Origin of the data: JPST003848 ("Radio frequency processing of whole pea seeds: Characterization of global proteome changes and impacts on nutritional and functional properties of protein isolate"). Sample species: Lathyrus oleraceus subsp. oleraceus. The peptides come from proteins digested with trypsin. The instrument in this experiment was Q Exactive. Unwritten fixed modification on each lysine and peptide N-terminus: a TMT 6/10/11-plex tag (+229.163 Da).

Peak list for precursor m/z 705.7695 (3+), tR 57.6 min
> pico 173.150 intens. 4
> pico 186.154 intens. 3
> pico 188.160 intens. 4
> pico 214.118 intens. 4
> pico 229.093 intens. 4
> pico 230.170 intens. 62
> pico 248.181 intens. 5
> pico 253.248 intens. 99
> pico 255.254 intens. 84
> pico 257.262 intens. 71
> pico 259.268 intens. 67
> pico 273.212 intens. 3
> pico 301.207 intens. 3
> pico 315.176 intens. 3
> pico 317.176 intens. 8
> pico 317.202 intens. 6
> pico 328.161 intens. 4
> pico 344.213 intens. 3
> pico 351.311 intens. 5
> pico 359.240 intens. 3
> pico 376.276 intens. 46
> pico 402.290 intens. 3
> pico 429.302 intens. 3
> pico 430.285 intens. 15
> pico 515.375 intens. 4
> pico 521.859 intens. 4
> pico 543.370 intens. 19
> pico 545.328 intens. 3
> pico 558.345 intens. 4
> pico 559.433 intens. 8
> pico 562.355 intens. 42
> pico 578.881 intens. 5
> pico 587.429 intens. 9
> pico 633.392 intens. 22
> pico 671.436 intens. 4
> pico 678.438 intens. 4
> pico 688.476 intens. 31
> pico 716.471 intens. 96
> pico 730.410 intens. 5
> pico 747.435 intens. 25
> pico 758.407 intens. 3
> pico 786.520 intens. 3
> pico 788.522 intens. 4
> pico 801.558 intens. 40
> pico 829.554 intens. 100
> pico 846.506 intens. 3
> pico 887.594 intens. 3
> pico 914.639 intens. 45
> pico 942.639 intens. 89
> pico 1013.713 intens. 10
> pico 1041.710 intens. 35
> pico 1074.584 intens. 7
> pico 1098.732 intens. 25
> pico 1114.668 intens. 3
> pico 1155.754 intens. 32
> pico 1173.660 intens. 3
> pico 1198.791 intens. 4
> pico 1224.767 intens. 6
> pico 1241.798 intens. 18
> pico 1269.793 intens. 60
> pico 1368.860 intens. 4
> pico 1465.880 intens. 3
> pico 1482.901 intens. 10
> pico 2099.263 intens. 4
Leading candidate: KELLVGGNVNAWK
Assignment confidence: 0.99
Next best: none in contention
Mods: only the fixed ones
Theoretical neutral mass: 2114.2820 Da
Mass error: +2.2 ppm
Matched intensity: 65%
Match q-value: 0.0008
Termini: one end was not made by the enzyme
Order not fixed by the main ion series: none
Ions assigned:
> pico 173.150 intens. 4 (none)
> pico 186.154 intens. 3 (none)
> pico 188.160 intens. 4 (none)
> pico 214.118 intens. 4 (NV internal)
> pico 229.093 intens. 4 (GGN internal)
> pico 230.170 intens. 62 (tag ion)
> pico 248.181 intens. 5 (none)
> pico 253.248 intens. 99 (none)
> pico 255.254 intens. 84 (none)
> pico 257.262 intens. 71 (none)
> pico 259.268 intens. 67 (none)
> pico 273.212 intens. 3 (none)
> pico 301.207 intens. 3 (none)
> pico 315.176 intens. 3 (none)
> pico 317.176 intens. 8 (none)
> pico 317.202 intens. 6 (y3++)
> pico 328.161 intens. 4 (NVN internal)
> pico 344.213 intens. 3 (none)
> pico 351.311 intens. 5 (none)
> pico 359.240 intens. 3 (none)
> pico 376.276 intens. 46 (y1+)
> pico 402.290 intens. 3 (none)
> pico 429.302 intens. 3 (none)
> pico 430.285 intens. 15 (none)
> pico 515.375 intens. 4 (none)
> pico 521.859 intens. 4 (none)
> pico 543.370 intens. 19 (none)
> pico 545.328 intens. 3 (y2-NH3+)
> pico 558.345 intens. 4 (none)
> pico 559.433 intens. 8 (a1+)
> pico 562.355 intens. 42 (y2+)
> pico 578.881 intens. 5 (none)
> pico 587.429 intens. 9 (b1+)
> pico 633.392 intens. 22 (y3+)
> pico 671.436 intens. 4 (none)
> pico 678.438 intens. 4 (none)
> pico 688.476 intens. 31 (a2+)
> pico 716.471 intens. 96 (b2+)
> pico 730.410 intens. 5 (y4-NH3+)
> pico 747.435 intens. 25 (y4+)
> pico 758.407 intens. 3 (none)
> pico 786.520 intens. 3 (none)
> pico 788.522 intens. 4 (none)
> pico 801.558 intens. 40 (a3+)
> pico 829.554 intens. 100 (b3+)
> pico 846.506 intens. 3 (y5+)
> pico 887.594 intens. 3 (none)
> pico 914.639 intens. 45 (a4+)
> pico 942.639 intens. 89 (b4+)
> pico 1013.713 intens. 10 (a5+)
> pico 1041.710 intens. 35 (b5+)
> pico 1074.584 intens. 7 (y8+)
> pico 1098.732 intens. 25 (b6+)
> pico 1114.668 intens. 3 (none)
> pico 1155.754 intens. 32 (b7+)
> pico 1173.660 intens. 3 (y9+)
> pico 1198.791 intens. 4 (none)
> pico 1224.767 intens. 6 (none)
> pico 1241.798 intens. 18 (a8+)
> pico 1269.793 intens. 60 (b8+)
> pico 1368.860 intens. 4 (b9+)
> pico 1465.880 intens. 3 (b10-NH3+)
> pico 1482.901 intens. 10 (b10+)
> pico 2099.263 intens. 4 (none)